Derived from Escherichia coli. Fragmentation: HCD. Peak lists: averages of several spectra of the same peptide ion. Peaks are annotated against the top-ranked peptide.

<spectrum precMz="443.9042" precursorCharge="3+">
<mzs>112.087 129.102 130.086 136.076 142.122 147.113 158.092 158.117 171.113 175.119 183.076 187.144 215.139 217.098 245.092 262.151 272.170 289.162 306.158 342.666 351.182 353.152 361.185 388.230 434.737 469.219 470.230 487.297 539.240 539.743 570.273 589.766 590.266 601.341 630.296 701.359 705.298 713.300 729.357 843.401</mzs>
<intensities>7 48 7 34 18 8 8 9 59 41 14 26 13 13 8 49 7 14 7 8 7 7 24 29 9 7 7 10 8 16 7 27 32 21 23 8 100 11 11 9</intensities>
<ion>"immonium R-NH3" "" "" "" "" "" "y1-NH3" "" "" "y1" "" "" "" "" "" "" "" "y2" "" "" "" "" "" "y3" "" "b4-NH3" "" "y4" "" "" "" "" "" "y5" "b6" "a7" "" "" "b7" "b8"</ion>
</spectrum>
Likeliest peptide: NNRTSGVNVVNR, 99%
PTMs: none
Formula: C52H92N22O19
Theoretical neutral mass: 1328.6909 Da
Order taken from the database: N1-G6